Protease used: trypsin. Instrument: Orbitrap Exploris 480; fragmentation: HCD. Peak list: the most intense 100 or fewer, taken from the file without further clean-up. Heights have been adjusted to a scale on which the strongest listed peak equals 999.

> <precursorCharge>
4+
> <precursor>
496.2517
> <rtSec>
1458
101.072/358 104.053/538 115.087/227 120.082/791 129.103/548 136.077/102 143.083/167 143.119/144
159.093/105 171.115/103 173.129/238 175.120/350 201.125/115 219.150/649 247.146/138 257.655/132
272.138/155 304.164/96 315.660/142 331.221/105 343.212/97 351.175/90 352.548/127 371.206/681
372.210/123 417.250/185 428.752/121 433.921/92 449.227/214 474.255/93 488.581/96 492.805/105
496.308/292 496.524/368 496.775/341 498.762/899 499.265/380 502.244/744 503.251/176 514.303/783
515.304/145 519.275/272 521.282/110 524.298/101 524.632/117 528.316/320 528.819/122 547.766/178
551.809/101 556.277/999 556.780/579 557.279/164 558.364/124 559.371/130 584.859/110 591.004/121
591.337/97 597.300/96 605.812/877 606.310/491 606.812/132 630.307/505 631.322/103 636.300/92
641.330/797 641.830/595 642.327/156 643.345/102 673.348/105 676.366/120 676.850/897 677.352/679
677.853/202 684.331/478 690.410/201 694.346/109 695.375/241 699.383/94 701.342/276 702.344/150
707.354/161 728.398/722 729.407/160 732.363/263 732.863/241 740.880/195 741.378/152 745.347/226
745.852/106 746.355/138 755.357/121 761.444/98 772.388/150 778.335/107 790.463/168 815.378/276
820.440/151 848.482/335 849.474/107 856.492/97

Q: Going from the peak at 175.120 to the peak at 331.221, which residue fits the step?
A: Here the gap is 156.101, a match for arginine (R) with its residue mass of 156.101.

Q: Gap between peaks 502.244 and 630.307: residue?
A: The step is 128.063; glutamine (Q) has residue mass 128.059 and matches it.

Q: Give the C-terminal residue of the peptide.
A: R, arginine.

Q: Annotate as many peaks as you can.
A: y1 +R (175.12); y2 +R (331.22); y6(2+) (449.23); y7(2+) +V (498.76); y8(2+) +D (556.28); y9(2+) +V (605.81); y10(2+) +A (641.33); y11(2+) +A (676.85); y12(2+) +Q (740.88); b2 +RD (272.14); b3 +V (371.21); b4 +M (502.24); b5 +Q (630.31); b5(2+) (315.66); b6 +A (701.34); b6(2+) (351.18); b7 +A (772.39); y5-17 (694.35); y8-17(2+) (547.77); y9-17(2+) (597.30); y12-17(2+) (732.36); b7-17 (755.36); a3 (343.21); a4 (474.26); a6 (673.35); internal-AA-28 (115.09); internal-AA (143.08); internal-AV-28 (143.12); internal-AV (171.12); Imm-Q (101.07); Imm-M (104.05); Imm-W (159.09); b3 isotope (372.21); y7(2+) isotope (499.27); b4 isotope (503.25); y8(2+) isotope (556.78); y8(2+) 2nd isotope (557.28); y9(2+) isotope (606.31); y9(2+) 2nd isotope (606.81); y10(2+) isotope (641.83); y10(2+) 2nd isotope (642.33); y11(2+) isotope (677.35); y11(2+) 2nd isotope (677.85); b6 isotope (702.34); y12-17(2+) isotope (732.86); y12(2+) isotope (741.38)

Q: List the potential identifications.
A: RDVMQAAVDVWHNERR
Assignment confidence: almost certain

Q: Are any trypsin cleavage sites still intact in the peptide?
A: 2, after R1 and R15.